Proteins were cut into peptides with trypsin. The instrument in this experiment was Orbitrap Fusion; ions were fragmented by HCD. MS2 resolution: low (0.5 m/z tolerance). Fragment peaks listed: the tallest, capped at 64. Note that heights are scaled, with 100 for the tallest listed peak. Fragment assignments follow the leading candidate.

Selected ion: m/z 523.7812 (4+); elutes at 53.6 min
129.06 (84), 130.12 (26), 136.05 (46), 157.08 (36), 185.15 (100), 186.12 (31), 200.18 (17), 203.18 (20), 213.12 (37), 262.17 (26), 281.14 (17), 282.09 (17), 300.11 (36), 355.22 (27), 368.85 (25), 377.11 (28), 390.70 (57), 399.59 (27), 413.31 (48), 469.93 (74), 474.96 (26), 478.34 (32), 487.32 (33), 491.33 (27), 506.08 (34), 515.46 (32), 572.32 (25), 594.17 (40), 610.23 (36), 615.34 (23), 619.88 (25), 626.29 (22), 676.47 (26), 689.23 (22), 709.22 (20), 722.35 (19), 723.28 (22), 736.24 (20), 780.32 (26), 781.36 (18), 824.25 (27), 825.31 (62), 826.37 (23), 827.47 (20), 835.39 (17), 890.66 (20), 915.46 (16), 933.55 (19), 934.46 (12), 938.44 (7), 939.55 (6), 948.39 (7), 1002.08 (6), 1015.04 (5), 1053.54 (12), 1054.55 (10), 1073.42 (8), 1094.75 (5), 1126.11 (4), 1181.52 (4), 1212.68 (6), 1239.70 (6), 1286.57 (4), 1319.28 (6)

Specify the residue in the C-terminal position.
Arginine [R].

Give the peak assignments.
{"y8++": 469.93, "y7": 825.31, "y7++": 413.31, "y16+++": 594.17, "y1-H2O or b3++": 157.08, "b5": 515.46, "y4": 478.34, "y12++": 676.47, "y2": 262.17, "y11++": 619.88, "y7 iso1": 826.37, "y5": 615.34, "y16++": 890.66, "y9": 1053.54, "y9 iso1": 1054.55, "y8": 938.44, "y10": 1181.52}

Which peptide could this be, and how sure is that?
QSPSDLLLGKDIPLHESSR
Conf.: 99%
Runners-up: none found

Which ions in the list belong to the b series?
b5.

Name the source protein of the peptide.
Zinc finger protein 638 isoform X1 (znf638.S, A0A8J1M0N6), residues 228 to 246 (shared; other genes: 1).

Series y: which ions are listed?
y2, y4, y5, y7, y8, y9, y10, y11, y12 and y16.